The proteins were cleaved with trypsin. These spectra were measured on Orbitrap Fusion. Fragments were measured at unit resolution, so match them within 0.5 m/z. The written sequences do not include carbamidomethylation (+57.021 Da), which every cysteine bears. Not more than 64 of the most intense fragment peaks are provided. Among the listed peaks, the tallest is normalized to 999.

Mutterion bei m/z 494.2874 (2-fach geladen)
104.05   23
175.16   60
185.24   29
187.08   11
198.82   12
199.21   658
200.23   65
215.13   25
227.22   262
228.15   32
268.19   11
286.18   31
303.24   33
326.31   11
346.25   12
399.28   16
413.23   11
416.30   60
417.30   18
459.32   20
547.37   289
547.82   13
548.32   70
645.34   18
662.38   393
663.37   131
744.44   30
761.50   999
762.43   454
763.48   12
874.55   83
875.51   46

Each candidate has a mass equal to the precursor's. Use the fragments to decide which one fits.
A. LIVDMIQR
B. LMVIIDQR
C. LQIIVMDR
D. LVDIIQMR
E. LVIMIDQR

Final answer: A, LIVDMIQR. Matches among the b and y ions: 9 for A, 3 for B, 2 for C, 3 for D and 5 for E.

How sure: 0.99
Matched peaks: y6 (761.50); a2 (199.21); y6 iso1 (762.43); y5 (662.38); y4 (547.37); b2 (227.22); y5 iso1 (663.37); y7 (874.55); y3 (416.30); y1 (175.16); y7 iso1 (875.51); y2 (303.24); y2-NH3 (286.18); y6-NH3 (744.44); imm. M (104.05); y3 iso1 (417.30); b3 (326.31)